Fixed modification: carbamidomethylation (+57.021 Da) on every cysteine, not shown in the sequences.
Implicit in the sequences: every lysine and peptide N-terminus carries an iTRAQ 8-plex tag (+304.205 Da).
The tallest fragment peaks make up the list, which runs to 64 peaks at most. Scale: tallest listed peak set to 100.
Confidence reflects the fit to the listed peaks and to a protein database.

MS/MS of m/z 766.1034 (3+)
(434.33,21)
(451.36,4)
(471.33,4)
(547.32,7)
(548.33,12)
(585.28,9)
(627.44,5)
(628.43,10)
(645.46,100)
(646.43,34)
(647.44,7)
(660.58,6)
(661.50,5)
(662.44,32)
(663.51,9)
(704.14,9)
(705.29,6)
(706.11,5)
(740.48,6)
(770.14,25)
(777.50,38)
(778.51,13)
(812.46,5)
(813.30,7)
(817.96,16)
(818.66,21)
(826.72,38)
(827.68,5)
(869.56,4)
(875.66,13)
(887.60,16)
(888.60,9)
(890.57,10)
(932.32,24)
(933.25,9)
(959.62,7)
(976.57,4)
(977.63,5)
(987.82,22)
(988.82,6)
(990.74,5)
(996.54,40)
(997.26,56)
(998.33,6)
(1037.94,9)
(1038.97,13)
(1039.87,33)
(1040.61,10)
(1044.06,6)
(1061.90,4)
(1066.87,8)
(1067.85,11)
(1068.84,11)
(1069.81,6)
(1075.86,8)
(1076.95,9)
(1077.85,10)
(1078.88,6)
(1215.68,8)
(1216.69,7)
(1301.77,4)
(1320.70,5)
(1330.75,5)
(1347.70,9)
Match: ELDDLSKELPPYLR
Match probability: 0.99
Modifications: only the fixed ones
Formula: C90[13C]14H170N24[15N]2O31
Monoisotopic mass: 2295.2936 Da
Annotation: 645.46 is y5; 777.50 is b4; 826.72 is b9++; 646.43 is y5 M+1; 662.44 is b3; 770.14 is b8++; 932.32 is y13++; 434.33 is b1; 887.60 is y7; 778.51 is b4 M+1; 548.33 is y4; 890.57 is b5; 628.43 is y5-NH3; 704.14 is y9++; 888.60 is y7 M+1; 663.51 is b3 M+1; 547.32 is b2; 959.62 is b6-H2O; 740.48 is y6-H2O; 660.58 is y8++; 627.44 is y5-H2O; 977.63 is b6; 1061.90 is b13++; 451.36 is y3; 869.56 is y7-H2O

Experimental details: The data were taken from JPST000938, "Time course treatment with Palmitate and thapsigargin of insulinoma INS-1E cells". Biological source: Rattus rattus. Conditions of this sample: material: INS-1E insulinoma cells; strain: INS-1E. The proteins were cleaved with trypsin. Acquired on LTQ Orbitrap Velos with CID. Fragments were measured at unit resolution, so match them within 0.5 m/z.